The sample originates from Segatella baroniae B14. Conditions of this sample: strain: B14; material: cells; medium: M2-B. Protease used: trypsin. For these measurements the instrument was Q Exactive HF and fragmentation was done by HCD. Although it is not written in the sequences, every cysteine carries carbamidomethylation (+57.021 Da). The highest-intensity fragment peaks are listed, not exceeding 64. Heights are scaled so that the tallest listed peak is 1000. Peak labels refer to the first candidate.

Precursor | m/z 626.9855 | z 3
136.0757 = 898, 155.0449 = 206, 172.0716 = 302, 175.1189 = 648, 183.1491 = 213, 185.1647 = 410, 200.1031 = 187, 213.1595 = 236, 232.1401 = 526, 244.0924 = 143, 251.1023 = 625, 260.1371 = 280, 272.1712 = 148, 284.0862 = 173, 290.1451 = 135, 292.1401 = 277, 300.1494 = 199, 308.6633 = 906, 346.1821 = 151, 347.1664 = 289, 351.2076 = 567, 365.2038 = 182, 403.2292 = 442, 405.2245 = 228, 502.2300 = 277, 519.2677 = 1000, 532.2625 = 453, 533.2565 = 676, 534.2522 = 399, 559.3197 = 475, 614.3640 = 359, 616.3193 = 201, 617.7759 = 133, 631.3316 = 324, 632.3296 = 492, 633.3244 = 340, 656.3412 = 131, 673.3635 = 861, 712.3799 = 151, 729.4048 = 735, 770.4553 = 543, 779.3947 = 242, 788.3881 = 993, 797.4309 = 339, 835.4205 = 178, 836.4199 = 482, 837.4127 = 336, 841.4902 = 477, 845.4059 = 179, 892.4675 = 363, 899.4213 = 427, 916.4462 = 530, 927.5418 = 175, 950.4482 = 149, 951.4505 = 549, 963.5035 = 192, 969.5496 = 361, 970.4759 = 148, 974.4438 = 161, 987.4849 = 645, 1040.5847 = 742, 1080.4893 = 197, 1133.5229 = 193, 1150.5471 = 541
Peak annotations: 175.1189 y1; 290.1451 y2; 403.2292 y3; 559.3197 y5; 673.3635 y6; 788.3881 y7; 916.4462 y8; 987.4849 y9; 1150.5471 y10; 292.1401 b3; 405.2245 b4; 519.2677 b5; 260.1371 b5++; 616.3193 b6; 308.6633 b6++; 729.4048 b7; 365.2038 b7++; 892.4675 b8; 963.5035 b9; 656.3412 y6-NH3; 899.4213 y8-NH3; 1133.5229 y10-NH3; 300.1494 b6-NH3++; 712.3799 b7-NH3; 172.0716 NG internal; 185.1647 VL-CO internal; 200.1031 AQ internal; 213.1595 VL internal; 244.0924 QD internal; 136.0757 imm Y
First choice: PGHINPLYAQDNGVLDR (high)
PTMs: none | Bond coverage: 13 of 16 | Protein: 3,4-dihydroxy-2-butanone 4-phosphate synthase (ribB, D8DTT1) | Protein positions: 154-170 | Taxon: Segatella baroniae | Observed mass: 1877.935 Da | Order not fixed by the main ion series: P1-H3, G13-V14